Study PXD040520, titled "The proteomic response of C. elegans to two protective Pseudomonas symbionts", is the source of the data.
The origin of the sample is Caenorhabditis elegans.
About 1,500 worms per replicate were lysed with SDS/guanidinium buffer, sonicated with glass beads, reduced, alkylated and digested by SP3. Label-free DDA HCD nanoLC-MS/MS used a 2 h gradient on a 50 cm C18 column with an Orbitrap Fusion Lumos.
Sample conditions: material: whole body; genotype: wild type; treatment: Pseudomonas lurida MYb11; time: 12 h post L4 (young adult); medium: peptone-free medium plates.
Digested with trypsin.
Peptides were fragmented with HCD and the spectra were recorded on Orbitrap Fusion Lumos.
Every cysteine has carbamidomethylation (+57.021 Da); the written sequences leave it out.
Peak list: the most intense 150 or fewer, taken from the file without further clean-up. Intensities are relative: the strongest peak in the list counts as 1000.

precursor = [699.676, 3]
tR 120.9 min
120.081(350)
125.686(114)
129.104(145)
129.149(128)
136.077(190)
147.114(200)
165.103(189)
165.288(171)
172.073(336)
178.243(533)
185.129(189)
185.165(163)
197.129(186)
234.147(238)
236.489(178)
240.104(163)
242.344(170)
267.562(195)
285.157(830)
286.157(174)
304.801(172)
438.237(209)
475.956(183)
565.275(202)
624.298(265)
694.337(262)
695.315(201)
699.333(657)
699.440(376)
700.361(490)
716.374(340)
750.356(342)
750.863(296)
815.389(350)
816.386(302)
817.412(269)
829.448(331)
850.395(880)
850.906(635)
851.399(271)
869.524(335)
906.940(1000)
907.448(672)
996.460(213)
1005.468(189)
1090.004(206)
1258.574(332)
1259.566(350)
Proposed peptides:
1. NGLIAELQFDKEDAEW[Trp->Kynurenin]SK (prob. 0.85)
Chemical formula: C92H141N23O33 | Explained intensity: 45% | Bond coverage: 9 of 17 | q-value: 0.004 | Source protein: Vitellogenin-1 (vit-1, P55155) | Location: 117-134 | Taxon: Caenorhabditis elegans | Precursor neutral mass: 2096.006 Da | Stretches of unproven order: N1-G2, A5-E6, L7-Q8, F9-D10, K11-D13, A14-W16
Matched peaks:
- y1, 147.114
- y2, 234.147
- y5, 624.298
- y8, 996.460
- y10, 1258.574
- y12++, 750.356
- y14++, 850.395
- y15++, 906.940
- b2, 172.073
- b3, 285.157
- y1-H2O, 129.104
- IA internal, 185.129
- immonium F, 120.081
- b3 isotope, 286.157
- y12++ isotope, 750.863
- y15++ isotope, 907.448
- y10 isotope, 1259.566